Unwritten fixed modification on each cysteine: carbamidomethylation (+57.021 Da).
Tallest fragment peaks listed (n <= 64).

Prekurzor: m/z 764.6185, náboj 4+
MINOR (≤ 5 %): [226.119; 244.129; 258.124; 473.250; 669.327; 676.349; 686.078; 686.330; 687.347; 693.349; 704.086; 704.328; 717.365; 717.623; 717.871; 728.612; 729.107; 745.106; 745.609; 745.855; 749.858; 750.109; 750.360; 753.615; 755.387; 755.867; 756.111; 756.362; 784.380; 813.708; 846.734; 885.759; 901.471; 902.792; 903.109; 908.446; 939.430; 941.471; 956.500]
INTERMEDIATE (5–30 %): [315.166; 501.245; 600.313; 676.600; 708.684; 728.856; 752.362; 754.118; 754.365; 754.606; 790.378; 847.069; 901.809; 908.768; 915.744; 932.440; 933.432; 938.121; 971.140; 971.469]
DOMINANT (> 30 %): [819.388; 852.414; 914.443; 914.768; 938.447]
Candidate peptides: {"[Carbamyl]-TVAWVSNMPHLSADIESAHIEREEYK": "possible, 40%", "anything else": "possible, 60%"}
Measured neutral mass: 3054.445 Da
Annotation:
y18+++	708.684
y20+++	790.378
y21+++	819.388
y22+++	852.414
y23+++	914.443
y23++++	686.078
y24+++	938.121
y25+++	971.140
y25++++	728.612
b2	244.129
b3	315.166
b4	501.245
b5	600.313
b6	687.347
b2-H2O	226.119
a4	473.250
internal AW	258.124
y23++++ isotope	686.330
y25+++ isotope	971.469

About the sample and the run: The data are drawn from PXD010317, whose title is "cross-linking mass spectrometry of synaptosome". Organism(s): Mus musculus. Experimental condition: run type: fraction series; strain: C57BL/6; material: hippocampus; extract: synaptosome fraction; treatment: DSSO cross-linking; fraction: SCX fraction 17. Proteolysis: trypsin. Acquired on LTQ Orbitrap Elite with CID.